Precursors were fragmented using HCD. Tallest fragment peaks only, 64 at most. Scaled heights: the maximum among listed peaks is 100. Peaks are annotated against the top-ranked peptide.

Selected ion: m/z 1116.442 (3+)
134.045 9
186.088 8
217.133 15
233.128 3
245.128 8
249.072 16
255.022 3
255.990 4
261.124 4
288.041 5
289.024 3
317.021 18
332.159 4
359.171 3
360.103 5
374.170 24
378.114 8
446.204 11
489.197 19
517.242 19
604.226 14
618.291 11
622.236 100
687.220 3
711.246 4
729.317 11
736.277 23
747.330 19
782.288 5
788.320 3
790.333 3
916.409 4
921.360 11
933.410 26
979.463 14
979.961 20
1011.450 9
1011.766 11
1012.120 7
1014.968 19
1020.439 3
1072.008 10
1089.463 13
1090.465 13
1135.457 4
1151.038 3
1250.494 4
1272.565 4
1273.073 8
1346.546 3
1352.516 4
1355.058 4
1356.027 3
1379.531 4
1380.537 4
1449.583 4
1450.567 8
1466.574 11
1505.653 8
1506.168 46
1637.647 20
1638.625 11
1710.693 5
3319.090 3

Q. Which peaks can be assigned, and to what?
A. 134.045 is y1 +D; 249.072 is y2 +D; 378.114 is y3 +E; 622.236 is y5 +PF; 736.277 is y6 +N; 921.360 is y9 +GGA; 1352.516 is y13; 1710.693 is y17; 186.088 is b2 +GQ; 446.204 is b4 +PY; 517.242 is b5 +A; 618.291 is b6 +T; 747.330 is b7 +E; 933.410 is b8 +W; 1020.439 is b9 +S; 1135.457 is b10 +D; 1250.494 is b11 +D; 1379.531 is b12 +E; 1466.574 is b13 +S; 1637.647 is b15 +GN; 360.103 is y3-H2O; 604.226 is y5-H2O; 729.317 is b7-H2O; 217.133 is int. PF-CO; 233.128 is int. PY-CO; 245.128 is int. PF; 261.124 is int. PY; 332.159 is int. PYA; 359.171 is int. NPF; 374.170 is int. PFE; 489.197 is int. PFED; 1380.537 is b12 M+1

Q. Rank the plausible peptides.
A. GQPYATEWSDDESGNPFGGSETNGGANPFEDD [0.99]

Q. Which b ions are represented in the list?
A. b2, b4, b5, b6, b7, b8, b9, b10, b11, b12, b13 and b15.